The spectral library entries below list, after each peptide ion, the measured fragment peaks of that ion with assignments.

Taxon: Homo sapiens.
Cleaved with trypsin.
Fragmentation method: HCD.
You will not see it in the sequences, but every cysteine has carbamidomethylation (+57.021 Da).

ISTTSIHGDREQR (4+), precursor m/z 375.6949
(101.071 | 19) "imm Q";
(102.055 | 9) "imm E";
(110.072 | 82) "imm H";
(112.087 | 9) "imm R-NH3";
(116.071 | 26);
(120.081 | 9);
(129.103 | 46);
(130.087 | 25);
(136.076 | 32);
(143.082 | 19);
(147.113 | 28);
(158.093 | 9) "y1-NH3";
(161.092 | 15);
(167.082 | 17);
(173.129 | 13) "a2";
(175.120 | 61) "y1";
(183.149 | 9);
(189.088 | 13);
(193.132 | 12);
(195.074 | 22);
(195.090 | 9);
(225.098 | 8);
(259.075 | 18);
(261.661 | 11);
(277.627 | 8);
(286.153 | 9) "y2-NH3";
(287.008 | 38);
(288.007 | 14);
(289.005 | 42);
(303.178 | 19) "y2";
(317.032 | 10);
(340.199 | 7);
(348.189 | 9);
(357.069 | 82);
(359.067 | 100);
(360.712 | 19);
(380.689 | 12) "y6^2";
(385.128 | 14);
(385.257 | 44);
(387.200 | 16);
(415.740 | 11);
(416.230 | 23);
(419.202 | 8);
(421.879 | 9);
(427.208 | 25);
(440.707 | 14) "y7-NH3^2";
(446.206 | 14);
(449.219 | 40) "y7^2";
(450.889 | 10);
(458.273 | 9);
(462.230 | 9);
(486.267 | 26);
(505.760 | 15) "y8^2";
(506.254 | 9);
(522.314 | 11);
(540.286 | 9);
(542.333 | 12);
(549.277 | 52) "y9^2";
(590.792 | 8);
(591.292 | 10) "y10-NH3^2";
(599.801 | 52) "y10^2";
(623.363 | 8);
(637.343 | 13);
(743.345 | 8) "y6-NH3"
Chance of being right: 99%

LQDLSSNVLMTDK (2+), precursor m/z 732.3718
(101.071 | 12) "imm Q";
(104.053 | 12) "imm M";
(110.072 | 21);
(115.087 | 11);
(120.081 | 48);
(129.102 | 100) "y1-H2O";
(130.086 | 24) "y1-NH3";
(131.118 | 50);
(133.043 | 16);
(136.076 | 26);
(147.113 | 44) "y1";
(175.119 | 21);
(185.165 | 10);
(199.180 | 13);
(201.123 | 12);
(208.096 | 9);
(225.123 | 23) "b2-NH3";
(226.118 | 25);
(227.101 | 9);
(230.098 | 9);
(237.124 | 9);
(240.134 | 16);
(242.150 | 48) "b2";
(244.093 | 26);
(247.108 | 17);
(258.088 | 13);
(278.152 | 17);
(288.083 | 12);
(340.152 | 11) "b3-NH3";
(355.161 | 21);
(357.177 | 57) "b3";
(363.187 | 22) "y3";
(373.209 | 8);
(405.125 | 12);
(421.155 | 13);
(427.197 | 8);
(490.216 | 8);
(494.228 | 28) "y4";
(539.784 | 10);
(607.311 | 30) "y5";
(614.326 | 9);
(615.320 | 9);
(616.294 | 8);
(666.824 | 8) "y12-H2O^2";
(667.330 | 9) "y12-H2O^2 M+1";
(706.380 | 8) "y6";
(724.375 | 8);
(743.365 | 9);
(793.355 | 22);
(820.421 | 9) "y7";
(833.341 | 8);
(841.371 | 9);
(858.397 | 44);
(907.455 | 19) "y8";
(947.482 | 36);
(986.447 | 19);
(994.488 | 46) "y9";
(1003.476 | 8);
(1050.437 | 9);
(1051.433 | 12);
(1078.557 | 21);
(1107.564 | 16) "y10";
(1114.545 | 13);
(1222.599 | 55) "y11"
Chance of being right: 99%